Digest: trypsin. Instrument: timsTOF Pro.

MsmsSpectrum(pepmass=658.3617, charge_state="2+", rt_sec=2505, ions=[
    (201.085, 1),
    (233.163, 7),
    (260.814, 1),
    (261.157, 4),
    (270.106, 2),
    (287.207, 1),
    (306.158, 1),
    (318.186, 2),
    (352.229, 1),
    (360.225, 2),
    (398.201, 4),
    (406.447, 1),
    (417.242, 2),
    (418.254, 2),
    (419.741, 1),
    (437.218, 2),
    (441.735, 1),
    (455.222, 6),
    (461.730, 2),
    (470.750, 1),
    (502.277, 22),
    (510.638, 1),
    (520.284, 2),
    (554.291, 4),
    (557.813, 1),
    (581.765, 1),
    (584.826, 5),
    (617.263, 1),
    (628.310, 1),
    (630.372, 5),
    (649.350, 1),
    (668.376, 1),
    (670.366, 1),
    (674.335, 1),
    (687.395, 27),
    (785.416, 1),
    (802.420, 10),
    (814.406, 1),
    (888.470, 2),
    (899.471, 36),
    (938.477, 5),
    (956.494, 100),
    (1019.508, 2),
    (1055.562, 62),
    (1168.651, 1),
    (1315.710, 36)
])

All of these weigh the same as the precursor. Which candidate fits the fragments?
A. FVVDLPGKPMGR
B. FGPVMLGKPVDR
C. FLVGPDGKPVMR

Option C, FLVGPDGKPVMR. Compare the matched b and y ions: 2 for A, 2 for B and 13 for C.

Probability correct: 99%
Marked peaks: 956.494 (y9); 1055.562 (y10); 1315.710 (precursor); 899.471 (y8); 687.395 (y6); 502.277 (y4); 802.420 (y7); 233.163 (a2); 584.826 (y11^2); 630.372 (y5); 938.477 (y9-H2O); 261.157 (b2); 398.201 (internal PDGK); 360.225 (b3); 270.106 (internal GPD); 417.242 (b4); 670.366 (y6-NH3); 1168.651 (y11); 649.350 (precursor-H2O^2); 306.158 (y2)